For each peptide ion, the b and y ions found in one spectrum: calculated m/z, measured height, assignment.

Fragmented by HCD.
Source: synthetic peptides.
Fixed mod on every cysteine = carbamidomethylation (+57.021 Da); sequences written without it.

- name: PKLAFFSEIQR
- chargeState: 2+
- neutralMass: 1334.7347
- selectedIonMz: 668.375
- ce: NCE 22
(175.12 14) [y1]  (226.15 100) [b2]  (303.18 7) [y2]  (339.24 46) [b3]  (410.28 37) [b4]  (416.26 10) [y3]  (545.30 7) [y4]  (557.34 31) [b5]  (619.85 38) [y10 2+]  (632.34 35) [y5]
(704.41 24) [b6]  (779.40 57) [y6]  (791.45 5) [b7]  (920.49 4) [b8]  (926.47 60) [y7]  (997.51 64) [y8]  (1033.57 5) [b9]  (1110.59 93) [y9]  (1161.63 6) [b10]

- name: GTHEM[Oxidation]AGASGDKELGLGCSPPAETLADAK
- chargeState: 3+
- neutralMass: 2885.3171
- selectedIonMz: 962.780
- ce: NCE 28
(147.11 18) [y1]  (159.08 3) [b2]  (218.15 54) [y2]  (296.14 22) [b3]  (333.18 15) [y3]  (404.21 18) [y4]  (425.18 24) [b4]  (506.77 33) [y10 2+]  (517.30 6) [y5]  (572.21 19) [b5]
(618.35 14) [y6]  (643.25 16) [b6]  (644.27 34) [b13 2+]  (700.27 7) [b7]  (700.81 26) [b14 2+]  (729.32 27) [b15 2+]  (747.39 7) [y7]  (771.31 17) [b8]  (785.86 40) [b16 2+]  (800.41 11) [y16 2+]
(814.37 16) [b17 2+]  (858.34 10) [b9]  (894.39 17) [b18 2+]  (915.48 30) [y9]  (937.90 40) [b19 2+]  (986.43 9) [b20 2+]  (1012.53 100) [y10]  (1030.39 16) [b11]  (1070.48 7) [b22 2+]  (1099.56 40) [y11]
(1122.54 14) [y23 2+]  (1135.00 7) [b23 2+]  (1158.06 9) [y24 2+]  (1231.58 9) [y25 2+]  (1259.59 19) [y12]  (1287.53 6) [b13]  (1296.10 12) [y26 2+]  (1316.62 57) [y13]  (1335.09 8) [b27 2+]  (1429.70 7) [y14]
(1486.72 20) [y15]  (1599.80 8) [y16]

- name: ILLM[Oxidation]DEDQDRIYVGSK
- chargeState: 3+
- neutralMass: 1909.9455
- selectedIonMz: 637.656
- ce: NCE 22
(147.11 1) [y1]  (227.18 22) [b2]  (340.26 3) [b3]  (487.29 2) [b4]  (533.29 3) [y9 2+]  (590.80 1) [y10 2+]  (623.29 1) [b10 2+]  (655.32 3) [y11 2+]  (712.84 11) [y12 2+]  (786.35 29) [y13 2+]
(810.90 4) [b13 2+]  (842.90 100) [y14 2+]  (899.44 15) [y15 2+]

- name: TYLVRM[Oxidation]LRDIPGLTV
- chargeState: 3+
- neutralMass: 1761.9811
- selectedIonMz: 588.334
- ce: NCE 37
(118.09 49) [y1]  (219.13 71) [y2]  (265.12 16) [b2]  (378.20 7) [b3]  (477.27 2) [b4]  (525.30 3) [b8 2+]  (582.81 50) [b9 2+]  (633.37 4) [b5]  (639.36 16) [b10 2+]  (687.88 2) [b11 2+]
(693.40 3) [y12 2+]  (716.39 100) [b12 2+]  (749.94 6) [y13 2+]  (772.93 35) [b13 2+]  (823.46 6) [b14 2+]

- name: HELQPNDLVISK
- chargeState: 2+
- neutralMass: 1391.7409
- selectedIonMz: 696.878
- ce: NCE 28
(147.11 12) [y1]  (234.14 52) [y2]  (267.11 100) [b2]  (347.23 37) [y3]  (380.19 27) [b3]  (417.69 12) [b7 2+]  (443.26 1) [y8 2+]  (446.30 10) [y4]  (474.23 14) [b8 2+]  (508.25 65) [b4]
(523.77 10) [b9 2+]  (559.38 15) [y5]  (580.31 1) [b10 2+]  (605.30 1) [b5]  (623.82 4) [b11 2+]  (628.35 2) [y11 2+]  (674.41 2) [y6]  (719.35 3) [b6]  (788.45 2) [y7]  (834.37 26) [b7]
(885.50 94) [y8]  (947.46 25) [b8]  (1013.56 13) [y9]  (1046.53 44) [b9]  (1126.65 65) [y10]  (1159.61 22) [b10]  (1246.64 4) [b11]  (1255.69 18) [y11]